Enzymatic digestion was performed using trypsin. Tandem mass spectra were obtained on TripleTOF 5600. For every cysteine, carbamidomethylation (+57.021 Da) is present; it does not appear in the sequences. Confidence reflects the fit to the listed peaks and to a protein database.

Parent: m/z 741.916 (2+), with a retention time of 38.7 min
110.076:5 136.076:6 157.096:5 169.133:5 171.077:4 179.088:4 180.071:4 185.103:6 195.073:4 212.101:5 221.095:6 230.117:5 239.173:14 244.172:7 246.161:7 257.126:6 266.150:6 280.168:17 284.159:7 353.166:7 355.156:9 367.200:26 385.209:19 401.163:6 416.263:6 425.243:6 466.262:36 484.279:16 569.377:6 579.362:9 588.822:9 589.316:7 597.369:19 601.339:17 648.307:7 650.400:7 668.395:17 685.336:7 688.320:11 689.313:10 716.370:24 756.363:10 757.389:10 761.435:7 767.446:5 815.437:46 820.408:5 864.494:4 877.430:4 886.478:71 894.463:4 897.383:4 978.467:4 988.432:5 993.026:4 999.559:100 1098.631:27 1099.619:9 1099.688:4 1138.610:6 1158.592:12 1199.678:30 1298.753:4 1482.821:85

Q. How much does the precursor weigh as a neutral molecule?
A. Using (m/z − 1.00728) × 2, the mass is 1481.817 Da.

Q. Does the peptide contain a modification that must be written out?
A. Negative.

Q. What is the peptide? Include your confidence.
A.
* SPVTVLAVDNAAVAR	secure, 99%

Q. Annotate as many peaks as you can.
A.
m/z 416.263: y4
m/z 601.339: y6
m/z 716.370: y7
m/z 815.437: y8
m/z 886.478: y9
m/z 999.559: y10
m/z 1098.631: y11
m/z 1199.678: y12
m/z 1298.753: y13
m/z 284.159: b3
m/z 385.209: b4
m/z 484.279: b5
m/z 597.369: b6
m/z 668.395: b7
m/z 1138.610: b12
m/z 266.150: b3-H2O
m/z 367.200: b4-H2O
m/z 466.262: b5-H2O
m/z 864.494: b9-H2O
m/z 157.096: a2
m/z 257.126: internal NAA

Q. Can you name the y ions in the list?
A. y4, y6, y7, y8, y9, y10, y11, y12 and y13.